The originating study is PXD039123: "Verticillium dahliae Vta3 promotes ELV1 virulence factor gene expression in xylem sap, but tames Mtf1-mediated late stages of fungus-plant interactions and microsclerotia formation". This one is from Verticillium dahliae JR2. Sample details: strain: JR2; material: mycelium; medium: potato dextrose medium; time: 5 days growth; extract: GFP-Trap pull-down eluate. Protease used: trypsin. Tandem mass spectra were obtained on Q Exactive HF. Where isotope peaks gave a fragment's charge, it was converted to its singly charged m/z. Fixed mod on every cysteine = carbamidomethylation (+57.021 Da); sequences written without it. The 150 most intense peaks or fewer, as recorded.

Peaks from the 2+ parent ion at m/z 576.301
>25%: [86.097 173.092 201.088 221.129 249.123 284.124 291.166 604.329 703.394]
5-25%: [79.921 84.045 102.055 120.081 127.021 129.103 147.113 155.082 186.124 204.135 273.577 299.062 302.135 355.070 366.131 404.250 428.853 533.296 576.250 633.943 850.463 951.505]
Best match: AETFVAEISGK
ID confidence: 0.99
Also possible: none in contention
Modifications: none
Elemental formula: C51H82N12O18
Share of listed intensity explained: 88%
Cleavages seen: 9 of 10
Precursor neutral mass: 1150.587 Da
What each peak is: 84.045 = immonium E-H2O | 86.097 = immonium L/I | 102.055 = immonium E | 120.081 = immonium F | 129.103 = y1-H2O | 147.113 = y1 | 173.092 = a2 | 186.124 = y2-H2O | 201.088 = b2 | 204.135 = y2 | 221.129 = internal-TF-CO | 249.123 = internal-TF | 284.124 = b3-H2O | 291.166 = y3 | 302.135 = b3 | 404.250 = y4 | 533.296 = y5 | 604.329 = y6 | 703.394 = y7 | 850.463 = y8 | 951.505 = y9